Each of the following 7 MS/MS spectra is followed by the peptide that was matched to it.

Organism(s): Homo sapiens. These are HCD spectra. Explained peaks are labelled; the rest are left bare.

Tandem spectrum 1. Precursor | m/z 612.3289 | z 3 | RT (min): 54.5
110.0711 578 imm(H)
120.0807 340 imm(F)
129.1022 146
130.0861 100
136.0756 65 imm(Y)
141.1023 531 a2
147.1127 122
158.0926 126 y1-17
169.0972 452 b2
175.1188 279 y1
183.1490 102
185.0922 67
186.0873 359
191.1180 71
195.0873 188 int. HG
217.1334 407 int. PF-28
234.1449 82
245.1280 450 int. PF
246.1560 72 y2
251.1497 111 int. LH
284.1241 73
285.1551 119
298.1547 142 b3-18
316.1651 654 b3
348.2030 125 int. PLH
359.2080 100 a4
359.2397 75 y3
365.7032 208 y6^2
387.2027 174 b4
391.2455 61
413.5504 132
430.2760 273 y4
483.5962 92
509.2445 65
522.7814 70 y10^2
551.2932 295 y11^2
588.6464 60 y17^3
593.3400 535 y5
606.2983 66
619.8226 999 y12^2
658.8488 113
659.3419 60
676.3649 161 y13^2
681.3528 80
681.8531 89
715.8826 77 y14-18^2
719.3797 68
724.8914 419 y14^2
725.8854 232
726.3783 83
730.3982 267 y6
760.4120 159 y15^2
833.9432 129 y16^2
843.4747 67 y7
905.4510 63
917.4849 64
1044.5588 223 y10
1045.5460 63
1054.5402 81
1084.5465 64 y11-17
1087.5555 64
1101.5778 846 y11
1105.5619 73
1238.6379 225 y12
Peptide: APFAPLHGGGSLHYALAR
Est. probability: 0.99
Calculated monoisotopic mass: 1833.9638 Da
Precursor error: +0.6 ppm
Backbone bonds with an ion: 15 of 17

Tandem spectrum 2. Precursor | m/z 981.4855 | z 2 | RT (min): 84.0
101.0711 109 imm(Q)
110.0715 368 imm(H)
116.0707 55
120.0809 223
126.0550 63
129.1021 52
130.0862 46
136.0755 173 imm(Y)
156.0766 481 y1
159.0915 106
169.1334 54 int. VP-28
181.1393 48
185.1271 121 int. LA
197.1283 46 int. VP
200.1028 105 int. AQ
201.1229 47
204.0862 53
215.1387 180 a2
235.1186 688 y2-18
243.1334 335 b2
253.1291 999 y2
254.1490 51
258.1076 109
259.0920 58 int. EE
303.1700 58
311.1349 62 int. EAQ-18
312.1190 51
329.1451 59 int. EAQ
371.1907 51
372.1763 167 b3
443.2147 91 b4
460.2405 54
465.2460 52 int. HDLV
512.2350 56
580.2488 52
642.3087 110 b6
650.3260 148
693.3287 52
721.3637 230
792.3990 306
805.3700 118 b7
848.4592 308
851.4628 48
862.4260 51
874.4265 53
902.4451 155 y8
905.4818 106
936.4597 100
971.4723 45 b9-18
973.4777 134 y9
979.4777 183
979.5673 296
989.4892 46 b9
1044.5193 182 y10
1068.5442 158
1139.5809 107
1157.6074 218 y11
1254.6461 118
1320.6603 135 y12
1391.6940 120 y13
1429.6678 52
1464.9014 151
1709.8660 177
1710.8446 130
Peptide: LEEAQAYLAAGQHDLVPH
Est. probability: 0.99
Calculated monoisotopic mass: 1960.9643 Da
Precursor error: -4.0 ppm
Backbone bonds with an ion: 11 of 17

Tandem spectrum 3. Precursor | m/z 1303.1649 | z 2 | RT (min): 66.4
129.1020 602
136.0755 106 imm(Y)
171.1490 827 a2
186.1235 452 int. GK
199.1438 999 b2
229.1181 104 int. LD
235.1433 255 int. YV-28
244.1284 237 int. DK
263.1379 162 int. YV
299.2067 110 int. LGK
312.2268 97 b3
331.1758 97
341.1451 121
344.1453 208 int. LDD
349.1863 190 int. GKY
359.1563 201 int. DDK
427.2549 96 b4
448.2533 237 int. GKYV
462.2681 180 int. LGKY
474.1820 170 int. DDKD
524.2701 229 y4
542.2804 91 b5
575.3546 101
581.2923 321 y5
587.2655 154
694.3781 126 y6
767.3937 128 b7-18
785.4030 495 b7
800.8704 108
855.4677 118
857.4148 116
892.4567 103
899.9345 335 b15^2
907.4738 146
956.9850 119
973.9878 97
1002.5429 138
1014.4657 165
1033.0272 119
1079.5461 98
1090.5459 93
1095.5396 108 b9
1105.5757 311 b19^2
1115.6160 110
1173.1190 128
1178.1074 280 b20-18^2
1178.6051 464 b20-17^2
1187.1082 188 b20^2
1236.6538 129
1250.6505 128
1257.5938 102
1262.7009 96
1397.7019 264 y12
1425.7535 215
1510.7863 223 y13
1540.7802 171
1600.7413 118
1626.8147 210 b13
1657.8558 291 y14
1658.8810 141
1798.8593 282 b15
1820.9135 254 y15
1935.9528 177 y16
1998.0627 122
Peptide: VVLDDKDYFLFRDGDILGKYVD
Est. probability: 0.99
Calculated monoisotopic mass: 2604.3112 Da
Precursor error: +1.6 ppm
Backbone bonds with an ion: 16 of 21

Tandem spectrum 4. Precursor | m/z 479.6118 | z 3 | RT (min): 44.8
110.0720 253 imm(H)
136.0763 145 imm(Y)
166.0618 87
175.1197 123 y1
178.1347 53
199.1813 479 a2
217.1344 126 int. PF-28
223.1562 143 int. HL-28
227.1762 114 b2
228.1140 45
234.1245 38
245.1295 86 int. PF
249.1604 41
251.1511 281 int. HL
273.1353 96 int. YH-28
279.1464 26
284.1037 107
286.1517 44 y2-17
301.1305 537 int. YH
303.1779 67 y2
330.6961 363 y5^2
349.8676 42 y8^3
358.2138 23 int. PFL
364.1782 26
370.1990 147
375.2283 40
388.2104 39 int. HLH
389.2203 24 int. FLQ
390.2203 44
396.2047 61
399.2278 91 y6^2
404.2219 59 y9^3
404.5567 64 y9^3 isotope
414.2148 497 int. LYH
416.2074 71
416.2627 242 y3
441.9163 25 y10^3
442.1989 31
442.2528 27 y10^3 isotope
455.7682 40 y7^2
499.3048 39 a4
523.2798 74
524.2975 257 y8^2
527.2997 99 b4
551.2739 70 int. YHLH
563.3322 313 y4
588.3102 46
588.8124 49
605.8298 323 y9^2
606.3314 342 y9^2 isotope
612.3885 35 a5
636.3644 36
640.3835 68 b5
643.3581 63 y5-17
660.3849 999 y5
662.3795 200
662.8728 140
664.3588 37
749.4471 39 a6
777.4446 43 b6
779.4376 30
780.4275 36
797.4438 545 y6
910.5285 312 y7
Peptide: LLYHLHPFLQR
Est. probability: 0.99
Calculated monoisotopic mass: 1435.8088 Da
Precursor error: +3.3 ppm
Backbone bonds with an ion: 10 of 10

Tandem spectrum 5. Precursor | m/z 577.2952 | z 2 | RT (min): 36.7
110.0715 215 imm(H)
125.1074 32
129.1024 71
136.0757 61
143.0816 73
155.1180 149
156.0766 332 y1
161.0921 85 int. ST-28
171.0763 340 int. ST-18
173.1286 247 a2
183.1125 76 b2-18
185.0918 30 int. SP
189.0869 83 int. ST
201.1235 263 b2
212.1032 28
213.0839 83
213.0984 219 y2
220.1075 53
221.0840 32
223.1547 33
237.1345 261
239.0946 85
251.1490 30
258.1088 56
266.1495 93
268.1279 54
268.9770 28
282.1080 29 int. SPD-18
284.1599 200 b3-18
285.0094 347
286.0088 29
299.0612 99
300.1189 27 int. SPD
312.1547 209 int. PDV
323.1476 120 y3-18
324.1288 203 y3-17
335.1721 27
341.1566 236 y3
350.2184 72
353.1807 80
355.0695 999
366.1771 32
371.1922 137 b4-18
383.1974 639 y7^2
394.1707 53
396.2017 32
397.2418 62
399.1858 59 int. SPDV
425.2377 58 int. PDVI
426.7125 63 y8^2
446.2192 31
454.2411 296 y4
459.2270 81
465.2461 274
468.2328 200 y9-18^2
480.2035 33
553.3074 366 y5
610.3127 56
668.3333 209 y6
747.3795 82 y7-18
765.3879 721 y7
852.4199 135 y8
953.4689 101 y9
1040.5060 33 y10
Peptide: LSTSPDVIQGH
Est. probability: 0.99
Calculated monoisotopic mass: 1152.5775 Da
Precursor error: -1.4 ppm
Backbone bonds with an ion: 10 of 10

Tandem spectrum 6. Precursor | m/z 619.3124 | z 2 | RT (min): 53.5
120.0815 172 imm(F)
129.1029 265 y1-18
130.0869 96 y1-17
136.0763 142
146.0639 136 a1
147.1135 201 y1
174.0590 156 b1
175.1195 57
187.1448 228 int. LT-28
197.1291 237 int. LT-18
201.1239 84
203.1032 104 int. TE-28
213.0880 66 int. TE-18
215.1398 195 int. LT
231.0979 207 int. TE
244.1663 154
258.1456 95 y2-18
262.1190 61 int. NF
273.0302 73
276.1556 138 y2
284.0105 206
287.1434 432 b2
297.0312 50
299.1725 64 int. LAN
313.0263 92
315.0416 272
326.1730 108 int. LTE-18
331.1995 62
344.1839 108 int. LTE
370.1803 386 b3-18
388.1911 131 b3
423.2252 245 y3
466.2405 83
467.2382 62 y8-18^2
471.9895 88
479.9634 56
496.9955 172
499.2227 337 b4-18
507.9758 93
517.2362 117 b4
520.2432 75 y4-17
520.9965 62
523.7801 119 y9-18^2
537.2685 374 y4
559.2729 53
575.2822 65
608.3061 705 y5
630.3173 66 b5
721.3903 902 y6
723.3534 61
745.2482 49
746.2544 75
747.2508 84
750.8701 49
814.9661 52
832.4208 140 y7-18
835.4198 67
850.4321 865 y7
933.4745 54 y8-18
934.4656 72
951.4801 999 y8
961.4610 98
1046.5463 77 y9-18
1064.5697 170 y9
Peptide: [+42.0106]-MLTELANFEK
Est. probability: 0.99
Calculated monoisotopic mass: 1236.6060 Da
Precursor error: +3.4 ppm
Backbone bonds with an ion: 9 of 9

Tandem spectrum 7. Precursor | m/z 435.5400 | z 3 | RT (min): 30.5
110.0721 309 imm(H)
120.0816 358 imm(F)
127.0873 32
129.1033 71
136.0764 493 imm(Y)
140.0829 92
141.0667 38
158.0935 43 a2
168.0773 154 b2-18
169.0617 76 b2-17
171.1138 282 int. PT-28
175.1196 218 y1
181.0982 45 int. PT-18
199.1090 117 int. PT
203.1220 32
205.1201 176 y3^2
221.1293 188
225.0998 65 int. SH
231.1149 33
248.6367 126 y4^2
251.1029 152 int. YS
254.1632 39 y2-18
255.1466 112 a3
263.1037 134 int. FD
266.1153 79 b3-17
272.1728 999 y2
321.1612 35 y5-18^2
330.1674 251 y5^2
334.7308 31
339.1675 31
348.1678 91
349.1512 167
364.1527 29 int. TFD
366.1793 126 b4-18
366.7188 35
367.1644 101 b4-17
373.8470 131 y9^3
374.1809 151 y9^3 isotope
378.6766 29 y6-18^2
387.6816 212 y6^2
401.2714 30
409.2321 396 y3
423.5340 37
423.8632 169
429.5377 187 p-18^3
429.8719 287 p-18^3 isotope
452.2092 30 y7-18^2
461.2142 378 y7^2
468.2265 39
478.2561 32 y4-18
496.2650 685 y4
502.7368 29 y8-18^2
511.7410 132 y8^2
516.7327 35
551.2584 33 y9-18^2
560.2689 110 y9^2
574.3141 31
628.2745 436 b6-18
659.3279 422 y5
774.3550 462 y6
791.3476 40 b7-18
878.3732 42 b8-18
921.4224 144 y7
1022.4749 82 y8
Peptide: QGPTFDYSHPR
Est. probability: 0.99
Calculated monoisotopic mass: 1303.5945 Da
Precursor error: +2.8 ppm
Backbone bonds with an ion: 9 of 10